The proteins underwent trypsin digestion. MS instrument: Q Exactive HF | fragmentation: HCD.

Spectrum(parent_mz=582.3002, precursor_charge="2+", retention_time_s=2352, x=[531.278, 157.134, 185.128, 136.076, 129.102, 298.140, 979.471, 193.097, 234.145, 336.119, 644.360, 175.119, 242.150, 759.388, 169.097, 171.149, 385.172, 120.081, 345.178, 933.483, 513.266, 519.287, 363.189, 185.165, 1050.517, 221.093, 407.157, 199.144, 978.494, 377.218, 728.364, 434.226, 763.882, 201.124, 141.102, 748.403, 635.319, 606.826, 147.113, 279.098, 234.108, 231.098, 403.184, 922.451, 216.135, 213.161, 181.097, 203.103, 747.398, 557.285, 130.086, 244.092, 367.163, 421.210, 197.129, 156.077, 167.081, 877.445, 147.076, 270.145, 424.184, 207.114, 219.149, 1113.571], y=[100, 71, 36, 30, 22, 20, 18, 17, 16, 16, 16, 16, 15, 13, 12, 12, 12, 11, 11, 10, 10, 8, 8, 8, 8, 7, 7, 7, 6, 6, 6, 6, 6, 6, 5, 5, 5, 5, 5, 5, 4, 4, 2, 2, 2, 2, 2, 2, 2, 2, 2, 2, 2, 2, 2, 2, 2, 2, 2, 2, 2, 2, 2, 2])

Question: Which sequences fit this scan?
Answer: LAGYDIPAESK
ID confidence: very strong
Other possibilities: n/a

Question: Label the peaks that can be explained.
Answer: y(5) (531.278), a(2) (157.134), b(2) (185.128), immonium Y (136.076), y(1)-H2O (129.102), int(PAE) (298.140), y(9) (979.471), int(GY-CO) (193.097), y(2) (234.145), int(GYD) (336.119), y(6) (644.360), b(3) (242.150), y(7) (759.388), int(PA) (169.097), int(PAES) (385.172), y(3)-H2O (345.178), y(5)-H2O (513.266), y(3) (363.189), y(10) (1050.517), int(GY) (221.093), int(AGYD) (407.157), y(4) (434.226), int(PA-CO) (141.102), y(1) (147.113), int(YD) (279.098), y(8) (922.451), y(2)-H2O (216.135), y(1)-NH3 (130.086)